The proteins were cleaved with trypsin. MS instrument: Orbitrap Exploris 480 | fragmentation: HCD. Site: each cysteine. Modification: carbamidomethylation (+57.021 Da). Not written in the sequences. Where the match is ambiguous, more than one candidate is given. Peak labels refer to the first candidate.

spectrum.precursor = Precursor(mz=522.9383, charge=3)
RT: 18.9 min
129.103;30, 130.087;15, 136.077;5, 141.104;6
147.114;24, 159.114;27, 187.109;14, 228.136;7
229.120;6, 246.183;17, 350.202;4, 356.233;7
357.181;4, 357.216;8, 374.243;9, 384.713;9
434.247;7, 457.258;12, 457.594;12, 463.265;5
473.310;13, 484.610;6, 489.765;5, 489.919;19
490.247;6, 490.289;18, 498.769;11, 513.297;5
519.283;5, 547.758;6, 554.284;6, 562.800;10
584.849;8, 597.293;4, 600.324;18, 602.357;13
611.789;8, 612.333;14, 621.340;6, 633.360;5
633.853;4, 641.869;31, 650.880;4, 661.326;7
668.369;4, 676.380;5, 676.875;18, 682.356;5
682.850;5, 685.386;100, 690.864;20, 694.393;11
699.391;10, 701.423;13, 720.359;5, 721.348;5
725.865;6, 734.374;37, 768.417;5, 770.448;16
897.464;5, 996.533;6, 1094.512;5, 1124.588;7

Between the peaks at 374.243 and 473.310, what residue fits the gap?
Difference 99.067, in line with valine (V) (residue mass 99.068).

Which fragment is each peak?
y(12)-H3PO4²⁺ 685.39
y(12)²⁺ 734.37
y(11)-H3PO4²⁺ 641.87
y(1)-H2O 129.10
a(2) 159.11
y(1) 147.11
y(11)²⁺ 690.86
y(12)³⁺ 489.92
p-H3PO4³⁺ 490.29
y(2) 246.18
y(7)-H3PO4 770.45
y(1)-NH3 130.09
b(11)-H3PO4²⁺ 612.33
b(2) 187.11
y(6) 701.42
y(5) 602.36
y(4) 473.31
y(8)²⁺ 498.77
b(6) 699.39
y(3) 374.24
b(7)-H3PO4²⁺ 384.71
y(10)-H3PO4²⁺ 584.85
y(3)-NH3 357.22
int(VQ) 228.14
b(11)²⁺ 661.33
y(3)-H2O 356.23
b(8)-H3PO4²⁺ 434.25
y(12)-NH3²⁺ 725.87
int(VE) 229.12
b(9)-H3PO4 996.53
b(9)²⁺ 547.76
y(8)-NH3²⁺ 490.25
b(9) 1094.51
y(8)-H2O²⁺ 489.77
int(NNRK) 513.30
b(7)-H3PO4 768.42
b(10)²⁺ 597.29
b(6)²⁺ 350.20
int(EVQ) 357.18

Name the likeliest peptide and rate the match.
VSNNRKS[Phospho]VEVQVK [strong]